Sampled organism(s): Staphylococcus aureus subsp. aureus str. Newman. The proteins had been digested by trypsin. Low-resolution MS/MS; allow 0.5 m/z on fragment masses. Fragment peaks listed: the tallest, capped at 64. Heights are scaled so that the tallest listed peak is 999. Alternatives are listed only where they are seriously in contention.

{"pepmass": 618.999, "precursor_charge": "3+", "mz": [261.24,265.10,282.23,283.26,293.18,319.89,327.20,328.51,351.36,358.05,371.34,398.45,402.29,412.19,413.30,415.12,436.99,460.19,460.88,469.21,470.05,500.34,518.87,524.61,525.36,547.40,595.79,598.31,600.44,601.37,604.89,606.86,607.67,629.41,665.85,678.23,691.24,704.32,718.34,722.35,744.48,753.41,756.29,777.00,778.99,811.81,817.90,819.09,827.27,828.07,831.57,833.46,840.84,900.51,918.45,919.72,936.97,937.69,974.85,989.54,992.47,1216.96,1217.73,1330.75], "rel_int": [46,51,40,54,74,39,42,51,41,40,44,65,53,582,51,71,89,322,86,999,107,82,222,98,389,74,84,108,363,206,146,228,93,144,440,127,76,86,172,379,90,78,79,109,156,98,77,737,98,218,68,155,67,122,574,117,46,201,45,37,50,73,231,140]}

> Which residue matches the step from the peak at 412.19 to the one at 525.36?
Difference 113.17, in line with leucine or isoleucine (L/I) (residue mass 113.08).

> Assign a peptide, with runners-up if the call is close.
SIGELFGDVPSDILLNR(+10.01) (0.99)

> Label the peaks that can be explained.
412.19,y3
525.36,y4
319.89,y5^2+
753.41,y6
937.69,y8
469.21,y8^2+
518.87,y9^2+
604.89,y11^2+
678.23,y12^2+
828.07,y15^2+
500.34,b5
704.32,b7
918.45,b9
460.19,b9^2+
1217.73,b12
1330.75,b13
665.85,b13^2+
722.35,b14^2+
778.99,b15^2+
282.23,y2-NH3
629.41,b6-H2O
900.51,b9-H2O
600.44,b12-H2O^2+
819.09,y15-H2O^2+ or b8
413.30,y3 isotope

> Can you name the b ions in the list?
b5, b7, b9, b12, b13, b14 and b15.